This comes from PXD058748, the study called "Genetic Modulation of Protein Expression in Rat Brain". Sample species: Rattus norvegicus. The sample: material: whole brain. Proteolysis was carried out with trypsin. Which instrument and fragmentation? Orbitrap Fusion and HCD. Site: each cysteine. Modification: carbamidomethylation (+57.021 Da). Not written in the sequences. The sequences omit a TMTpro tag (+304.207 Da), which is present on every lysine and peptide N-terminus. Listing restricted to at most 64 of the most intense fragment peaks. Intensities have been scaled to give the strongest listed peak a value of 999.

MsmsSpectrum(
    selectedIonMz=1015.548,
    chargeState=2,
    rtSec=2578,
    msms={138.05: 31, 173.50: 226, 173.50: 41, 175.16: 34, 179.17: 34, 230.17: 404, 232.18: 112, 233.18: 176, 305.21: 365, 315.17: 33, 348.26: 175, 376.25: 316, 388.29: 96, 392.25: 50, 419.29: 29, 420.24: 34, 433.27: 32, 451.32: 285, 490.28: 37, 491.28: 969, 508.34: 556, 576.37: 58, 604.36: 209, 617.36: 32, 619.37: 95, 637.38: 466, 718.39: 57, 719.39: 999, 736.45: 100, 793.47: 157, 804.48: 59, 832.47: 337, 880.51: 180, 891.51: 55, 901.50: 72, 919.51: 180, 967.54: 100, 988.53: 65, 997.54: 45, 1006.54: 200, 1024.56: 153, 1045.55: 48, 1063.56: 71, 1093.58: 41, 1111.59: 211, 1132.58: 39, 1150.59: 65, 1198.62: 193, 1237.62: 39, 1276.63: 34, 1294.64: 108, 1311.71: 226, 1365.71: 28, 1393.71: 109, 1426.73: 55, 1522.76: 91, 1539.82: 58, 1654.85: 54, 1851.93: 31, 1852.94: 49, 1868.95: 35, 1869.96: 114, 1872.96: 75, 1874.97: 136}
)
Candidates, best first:
- ADIDLSSGSSGVEGK (confident)
Modifications: only the fixed ones
Chemical formula: C73[13C]14H146N18[15N]4O32
Theoretical neutral mass: 2029.0825 Da
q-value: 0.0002
From protein: ubiquitinyl hydrolase 1 (Otud4, A0ABK0LA32)
Position in protein: 939-953
Taxon: Rattus norvegicus
Order not fixed by the main ion series: none
Labelled peaks:
m/z 305.21: cleaved tag
m/z 348.26: a1
m/z 376.25: b1
m/z 451.32: y1
m/z 491.28: b2
m/z 508.34: y2
m/z 576.37: a3
m/z 604.36: b3
m/z 619.37: y3-H2O
m/z 637.38: y3
m/z 719.39: b4
m/z 736.45: y4
m/z 793.47: y5
m/z 804.48: a5
m/z 832.47: b5
m/z 880.51: y6
m/z 891.51: a6
m/z 901.50: b6-H2O
m/z 919.51: b6
m/z 967.54: y7
m/z 988.53: b7-H2O
m/z 1006.54: b7
m/z 1024.56: y8
m/z 1045.55: b8-H2O
m/z 1063.56: b8
m/z 1093.58: y9-H2O
m/z 1111.59: y9
m/z 1132.58: b9-H2O
m/z 1150.59: b9
m/z 1198.62: y10
m/z 1237.62: b10
m/z 1276.63: b11-H2O
m/z 1294.64: b11
m/z 1311.71: y11
m/z 1365.71: a12
m/z 1393.71: b12
m/z 1426.73: y12
m/z 1522.76: b13
m/z 1539.82: y13
m/z 1654.85: y14